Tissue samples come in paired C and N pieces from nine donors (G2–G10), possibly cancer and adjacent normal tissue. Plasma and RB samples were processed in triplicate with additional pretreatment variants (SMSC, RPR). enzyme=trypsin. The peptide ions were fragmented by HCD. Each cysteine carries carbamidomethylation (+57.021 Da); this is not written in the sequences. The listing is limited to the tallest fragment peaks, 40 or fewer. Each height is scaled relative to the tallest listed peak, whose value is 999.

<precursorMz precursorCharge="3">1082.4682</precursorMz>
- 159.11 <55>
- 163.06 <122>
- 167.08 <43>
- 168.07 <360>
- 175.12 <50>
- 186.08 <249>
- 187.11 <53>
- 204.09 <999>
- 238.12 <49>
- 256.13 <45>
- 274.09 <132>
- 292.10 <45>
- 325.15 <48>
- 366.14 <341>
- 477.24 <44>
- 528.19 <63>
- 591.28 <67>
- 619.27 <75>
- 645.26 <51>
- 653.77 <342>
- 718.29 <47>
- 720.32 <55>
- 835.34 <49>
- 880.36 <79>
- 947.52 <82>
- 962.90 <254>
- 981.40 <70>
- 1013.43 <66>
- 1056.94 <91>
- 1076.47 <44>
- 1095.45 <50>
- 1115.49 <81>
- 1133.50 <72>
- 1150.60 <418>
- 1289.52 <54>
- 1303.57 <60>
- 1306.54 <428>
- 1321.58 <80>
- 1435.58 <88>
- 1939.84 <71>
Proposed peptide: SVANGSQSESSVSTPSASFEPNNTCENSQSR (prob. 0.90)
PTMs: only the fixed ones | Molecular formula: C127H201N41O57S | Theoretical neutral mass: 3244.3811 Da | Mass error: +0.5 ppm | Matched intensity: 47% | Bonds covered: 14 of 30 | Neutral mass: 3244.383 Da | Specificity: one end was not made by the enzyme | Order not shown by the fragments: S1-V2, A3-V12, P15-A17, S18-F19, P21-N22, S28-S30
Assignments: a2+ at 159.11 | y1+ at 175.12 | b2+ at 187.11 | internal-PSA-H2O at 238.12 | internal-PSA at 256.13 | y4+ at 477.24 | y5+ at 591.28 | internal-PSASFE at 619.27 | y11-NH3++ at 645.26 | y11++ at 653.77 | y12++ at 718.29 | y6+ at 720.32 | y14++ at 835.34 | y7+ at 880.36 | y17++ at 962.90 | y8+ at 981.40 | y18++ at 1013.43 | y19++ at 1056.94 | p-H2O+++ at 1076.47 | y9+ at 1095.45 | b12-H2O+ at 1115.49 | b12+ at 1133.50 | y11-NH3+ at 1289.52 | b14-H2O+ at 1303.57 | y11+ at 1306.54 | b14+ at 1321.58 | y12+ at 1435.58 | b20+ at 1939.84